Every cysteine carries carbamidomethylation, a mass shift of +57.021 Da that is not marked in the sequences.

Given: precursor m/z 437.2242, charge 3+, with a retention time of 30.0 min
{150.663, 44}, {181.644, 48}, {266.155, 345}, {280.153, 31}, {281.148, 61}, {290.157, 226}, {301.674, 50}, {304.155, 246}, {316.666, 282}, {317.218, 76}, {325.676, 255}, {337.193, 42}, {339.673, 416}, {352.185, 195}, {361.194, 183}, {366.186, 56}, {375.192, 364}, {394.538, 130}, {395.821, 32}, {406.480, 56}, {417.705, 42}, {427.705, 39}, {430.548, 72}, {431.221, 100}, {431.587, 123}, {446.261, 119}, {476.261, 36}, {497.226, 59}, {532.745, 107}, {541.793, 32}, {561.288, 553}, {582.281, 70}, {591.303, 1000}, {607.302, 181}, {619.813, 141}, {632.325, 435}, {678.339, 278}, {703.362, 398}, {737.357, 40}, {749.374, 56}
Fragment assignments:
317.218 y3 +AVK
446.261 y4 +E
561.288 y5 +D
281.148 y5^2
632.325 y6 +A
316.666 y6^2
703.362 y7 +A
352.185 y7^2
417.705 y8^2 +M
591.303 y11^2 +PHI
394.538 y11^3
619.813 y12^2 +G
476.261 b5
607.302 b6 +M
304.155 b6^2
678.339 b7 +A
339.673 b7^2
749.374 b8 +A
375.192 b8^2
497.226 b10^2 +DE
532.745 b11^2 +A
582.281 b12^2 +V
366.186 b8-H2O^2
431.221 precursor-H2O^3
Top candidate: AGPHIMAADEAVK (near certain)
Elemental formula: C56H92N16O18S | Precursor error: +0.9 ppm | Intensity explained: 77% | Backbone bonds with an ion: 10 of 12 | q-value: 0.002 | Observed mass: 1308.651 Da | Cleavage: one end was not made by the enzyme | Residues the ladder does not order: P3-I5

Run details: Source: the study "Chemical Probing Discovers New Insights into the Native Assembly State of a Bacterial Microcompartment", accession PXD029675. Taxon: Salmonella enterica subsp. enterica serovar Typhimurium str. LT2. Sample conditions: strain: LT2; treatment: DSSO cross-linker. Peptides were generated by digestion with trypsin. Measured on Orbitrap Fusion Lumos (CID).